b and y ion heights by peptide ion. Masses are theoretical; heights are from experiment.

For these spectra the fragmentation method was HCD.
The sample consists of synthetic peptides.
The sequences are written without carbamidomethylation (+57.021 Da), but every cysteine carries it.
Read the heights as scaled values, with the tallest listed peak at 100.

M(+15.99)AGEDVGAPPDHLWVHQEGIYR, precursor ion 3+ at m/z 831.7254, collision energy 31
175.119/12 <y1>;219.080/33 <b2>;276.101/9 <b3>;338.182/4 <y2>;405.144/6 <b4>
451.728/3 <y7++>;508.288/12 <y4>;520.171/9 <b5>;594.301/3 <y9++>;619.239/1 <b6>
637.330/6 <y5>;650.844/2 <y10++>;719.373/14 <y11++>;765.389/13 <y6>;776.886/4 <y12++>
825.413/11 <y13++>;873.939/100 <y14++>;902.448/24 <y7>;909.458/5 <y15++>;937.968/15 <y16++>
987.503/6 <y17++>;1001.516/16 <y8>;1045.016/4 <y18++>;1109.537/1 <y19++>;1138.048/4 <y20++>
1173.567/2 <y21++>;1187.596/29 <y9>;1300.680/10 <y10>;1437.739/7 <y11>;1552.766/2 <y12>
1649.818/6 <y13>;1746.871/4 <y14>

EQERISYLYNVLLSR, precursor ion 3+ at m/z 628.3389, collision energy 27
175.119/5 <y1>;244.663/1 <y4++>;258.108/2 <b2>;262.151/15 <y2>;294.197/1 <y5++>
328.672/1 <b5++>;351.219/2 <y6++>;372.188/2 <b6++>;375.235/45 <y3>;432.751/5 <y7++>
453.719/11 <b7++>;488.319/100 <y4>;510.261/12 <b8++>;543.252/2 <b4>;587.388/38 <y5>
591.793/8 <b9++>;648.815/12 <b10++>;656.336/3 <b5>;698.349/13 <b11++>;701.430/73 <y6>
743.368/8 <b6>;748.933/1 <y12++>;754.891/1 <b12++>;813.454/9 <y13++>;864.494/44 <y7>
877.483/1 <y14++>;906.432/38 <b7>;977.578/6 <y8>;1019.516/48 <b8>;1140.641/2 <y9>
1182.579/10 <b9>;1296.622/8 <b10>;1395.690/1 <b11>

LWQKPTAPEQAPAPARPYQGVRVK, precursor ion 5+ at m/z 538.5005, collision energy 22
300.171/23 <b2>;413.235/4 <b7++>;424.251/14 <y11+++>;428.229/3 <b3>;461.761/3 <b8++>
480.281/73 <y13+++>;503.960/15 <y14+++>;526.282/18 <b9++>;546.646/6 <y15+++>;590.311/18 <b10++>
622.011/32 <y17+++>;625.830/20 <b11++>;635.873/65 <y11++>;671.391/11 <y12++>;719.917/100 <y13++>
755.436/8 <y14++>;825.462/23 <b7>

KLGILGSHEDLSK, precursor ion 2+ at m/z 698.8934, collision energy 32
147.113/53 <y1>;234.145/55 <y2>;242.186/19 <b2>;299.208/5 <b3>;347.229/28 <y3>
412.292/22 <b4>;462.256/27 <y4>;493.251/12 <y9++>;525.376/14 <b5>;525.783/66 <b10++>
578.304/27 <y11++>;582.325/8 <b11++>;591.298/15 <y5>;625.841/16 <b12++>;634.846/21 <y12++>
669.429/6 <b7>;728.357/22 <y6>;806.488/9 <b8>;815.389/17 <y7>;872.411/97 <y8>
935.531/6 <b9>;985.495/100 <y9>;1050.558/26 <b10>;1098.579/13 <y10>;1155.600/90 <y11>
1163.642/20 <b11>;1250.674/12 <b12>;1268.684/46 <y12>

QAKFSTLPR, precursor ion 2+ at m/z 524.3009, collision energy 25
200.103/21 <b2>;272.172/21 <y2>;385.256/6 <y3>;424.753/60 <y7++>;460.272/16 <y8++>
475.266/7 <b4>;486.303/17 <y4>;573.336/87 <y5>;720.404/100 <y6>;848.499/56 <y7>

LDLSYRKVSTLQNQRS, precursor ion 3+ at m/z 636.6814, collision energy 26
106.050/28 <y1>;229.118/70 <b2>;316.659/8 <y5++>;342.202/18 <b3>;373.201/11 <y6++>
423.725/14 <y7++>;438.751/9 <b7++>;467.241/7 <y8++>;488.285/63 <b8++>;504.252/53 <y4>
531.801/11 <b9++>;582.325/21 <b10++>;632.311/95 <y5>;638.867/24 <b11++>;702.896/9 <b12++>
740.405/36 <y12++>;745.395/25 <y6>;783.921/95 <y13++>;840.463/100 <y14++>;846.443/24 <y7>
876.494/9 <b7>;897.977/95 <y15++>;933.475/52 <y8>

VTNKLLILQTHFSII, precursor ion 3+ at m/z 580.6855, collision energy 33
132.102/99 <y1>;201.123/11 <b2>;245.186/100 <y2>;315.166/5 <b3>;443.261/9 <b4>
556.345/22 <b5>;631.385/13 <b11++>;669.429/34 <b6>;704.919/14 <b12++>;748.435/25 <b13++>
782.513/28 <b7>;845.452/5 <y7>;958.536/8 <y8>;1124.704/5 <b10>

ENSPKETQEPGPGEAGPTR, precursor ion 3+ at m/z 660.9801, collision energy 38
175.119/12 <y1>;244.093/11 <b2>;331.125/7 <b3>;373.219/10 <y3>;392.701/72 <y8++>
421.212/11 <y9++>;430.241/42 <y4>;469.738/52 <y10++>;501.278/68 <y5>;630.321/24 <y6>
685.315/11 <b6>;687.342/59 <y7>;713.334/26 <y14++>;784.395/77 <y8>;786.363/13 <b7>
841.416/76 <y9>;914.421/7 <b8>;938.469/100 <y10>;1043.464/9 <b9>;1067.512/3 <y11>

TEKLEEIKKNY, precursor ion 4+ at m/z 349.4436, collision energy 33
182.081/100 <y1>;231.098/19 <b2>;276.661/7 <y4++>;296.124/27 <y2>;333.203/47 <y5++>
397.724/8 <y6++>;405.231/13 <b10+++>;422.227/6 <b7++>;424.219/53 <y3>;462.245/21 <y7++>
472.277/11 <b4>;518.787/48 <y8++>;550.322/7 <b9++>;552.314/99 <y4>;582.835/10 <y9++>
601.319/10 <b5>;665.398/24 <y5>;794.441/23 <y6>;923.483/10 <y7>